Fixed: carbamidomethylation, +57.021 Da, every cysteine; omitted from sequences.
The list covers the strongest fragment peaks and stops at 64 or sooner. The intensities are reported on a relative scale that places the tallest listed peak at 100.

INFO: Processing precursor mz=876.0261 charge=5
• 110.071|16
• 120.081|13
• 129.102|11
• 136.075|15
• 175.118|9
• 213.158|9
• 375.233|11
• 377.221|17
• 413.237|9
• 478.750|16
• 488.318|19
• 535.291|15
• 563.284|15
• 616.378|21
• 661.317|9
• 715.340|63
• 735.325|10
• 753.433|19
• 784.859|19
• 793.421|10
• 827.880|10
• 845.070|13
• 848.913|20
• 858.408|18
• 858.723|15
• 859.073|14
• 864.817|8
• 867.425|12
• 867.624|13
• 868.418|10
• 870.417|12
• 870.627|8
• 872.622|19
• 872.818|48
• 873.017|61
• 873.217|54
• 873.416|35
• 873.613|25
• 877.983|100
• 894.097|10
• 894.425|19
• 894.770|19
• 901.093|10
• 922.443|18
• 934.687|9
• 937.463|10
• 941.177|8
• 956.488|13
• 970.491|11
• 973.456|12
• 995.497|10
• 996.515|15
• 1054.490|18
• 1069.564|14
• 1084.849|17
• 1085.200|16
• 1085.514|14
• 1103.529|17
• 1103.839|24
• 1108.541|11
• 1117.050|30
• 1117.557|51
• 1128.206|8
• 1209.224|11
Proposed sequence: SPLRPQNYLFGCELKADKDYHFKVDNDENEHQLSLR
Probability: 99%
Modifications: only the fixed ones
Chemical formula: C192H291N55O61S
Explained intensity: 59%
Organism: Homo sapiens
Stretches of unproven order: S1-N7, F10-L14, A16-D17, K18-D19, Y20-H21, D25-D27, N29-E30, S34-L35
Fragment annotation: 110.071 Imm-H, 120.081 Imm-F, 136.075 Imm-Y, 175.118 y(1), 375.233 y(3), 377.221 y(6)++, 478.750 b(8)++, 488.318 y(4), 535.291 b(9)++, 563.284 y(9)++, 616.378 y(5), 715.340 y(17)+++, 735.325 y(12)++, 753.433 y(6), 784.859 y(13)++, 793.421 b(7), 845.070 b(21)+++, 848.913 y(14)++, 858.408 y(21)+++, 872.622 prec-NH3^5, 872.818 prec-NH3^5 13C, 873.017 prec-NH3^5 13C2, 873.217 prec-NH3^5 13C3, 894.097 b(22)+++, 894.425 b(22)+++ 13C, 901.093 y(22)+++, 922.443 y(15)++, 956.488 b(8), 995.497 b(17)++, 996.515 y(8), 1069.564 b(9), 1108.541 y(9)-NH3, 1117.050 b(19)++, 1117.557 b(19)++ 13C

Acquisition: The analysed material came from Homo sapiens. Recorded for this sample: extract: whole proteome; method: triplex SILAC (light/medium/heavy), basic reversed-phase fractionation, Q Exactive; silac mix: light lenalidomide 1 uM, medium lenalidomide 10 uM, heavy DMSO; fraction: 15. Fragmentation: HCD.